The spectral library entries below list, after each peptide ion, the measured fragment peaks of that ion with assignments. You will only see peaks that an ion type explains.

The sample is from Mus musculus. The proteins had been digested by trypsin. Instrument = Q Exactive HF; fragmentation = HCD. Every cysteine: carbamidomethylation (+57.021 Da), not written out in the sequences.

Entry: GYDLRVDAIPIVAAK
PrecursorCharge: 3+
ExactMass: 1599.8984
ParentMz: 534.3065
data:
  - x: 129.102
    relInt: 213
    ion: "y1-H2O+"
  - x: 130.086
    relInt: 103
    ion: "y1-NH3+"
  - x: 136.076
    relInt: 465
    ion: "Imm-Y"
  - x: 147.113
    relInt: 139
    ion: "y1+"
  - x: 171.113
    relInt: 41
    ion: "internal-VA"
  - x: 183.149
    relInt: 259
    ion: "internal-IP-CO"
  - x: 193.097
    relInt: 458
    ion: "a2+"
  - x: 200.140
    relInt: 42
    ion: "y2-H2O+"
  - x: 201.123
    relInt: 82
    ion: "y2-NH3+"
  - x: 211.144
    relInt: 185
    ion: "internal-IP"
  - x: 218.150
    relInt: 132
    ion: "y2+"
  - x: 221.093
    relInt: 44
    ion: "b2+"
  - x: 284.197
    relInt: 43
    ion: "internal-IVA"
  - x: 289.185
    relInt: 187
    ion: "y3+"
  - x: 299.700
    relInt: 304
    ion: "y6++"
  - x: 310.213
    relInt: 182
    ion: "internal-PIV"
  - x: 381.250
    relInt: 164
    ion: "internal-PIVA"
  - x: 388.256
    relInt: 246
    ion: "y4+"
  - x: 452.287
    relInt: 70
    ion: "internal-PIVAA"
  - x: 484.287
    relInt: 74
    ion: "internal-DLRV"
  - x: 501.341
    relInt: 62
    ion: "y5+"
  - x: 598.392
    relInt: 999
    ion: "y6+"
  - x: 633.400
    relInt: 96
    ion: "y12++"
  - x: 690.915
    relInt: 191
    ion: "y13++"
  - x: 819.402
    relInt: 366
    ion: "b7+"
  - x: 862.438
    relInt: 92
    ion: "a8+"
  - x: 890.437
    relInt: 731
    ion: "b8+"
  - x: 975.522
    relInt: 95
    ion: "a9+"
  - x: 1003.519
    relInt: 135
    ion: "b9+"
Assignment confidence: almost certain, 99%

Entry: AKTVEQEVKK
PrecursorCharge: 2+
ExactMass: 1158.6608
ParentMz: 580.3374
data:
  - x: 84.082
    relInt: 134
    ion: "Imm-K-NH3"
  - x: 129.103
    relInt: 999
    ion: "y1-H2O+"
  - x: 130.086
    relInt: 50
    ion: "y1-NH3+"
  - x: 147.113
    relInt: 124
    ion: "y1+"
  - x: 173.129
    relInt: 22
    ion: "internal-TV-CO"
  - x: 183.114
    relInt: 33
    ion: "b2-NH3+"
  - x: 200.140
    relInt: 284
    ion: "b2+"
  - x: 201.124
    relInt: 30
    ion: "internal-TV"
  - x: 258.108
    relInt: 21
    ion: "internal-EQ"
  - x: 275.209
    relInt: 80
    ion: "y2+"
  - x: 283.179
    relInt: 28
    ion: "b3-H2O+"
  - x: 301.188
    relInt: 25
    ion: "b3+"
  - x: 374.277
    relInt: 49
    ion: "y3+"
  - x: 387.153
    relInt: 24
    ion: "internal-EQE"
  - x: 400.259
    relInt: 34
    ion: "b4+"
  - x: 480.772
    relInt: 40
    ion: "y8++"
  - x: 503.321
    relInt: 23
    ion: "y4+"
  - x: 544.816
    relInt: 64
    ion: "y9++"
  - x: 571.336
    relInt: 81
    ion: "parent-H2O++"
  - x: 571.830
    relInt: 37
    ion: "parent-NH3++"
  - x: 631.375
    relInt: 51
    ion: "y5+"
  - x: 760.426
    relInt: 141
    ion: "y6+"
  - x: 859.492
    relInt: 158
    ion: "y7+"
  - x: 868.450
    relInt: 25
    ion: "b8-NH3+"
  - x: 885.463
    relInt: 40
    ion: "b8+"
  - x: 942.525
    relInt: 65
    ion: "y8-H2O+"
  - x: 960.542
    relInt: 414
    ion: "y8+"
Assignment confidence: almost certain, 99%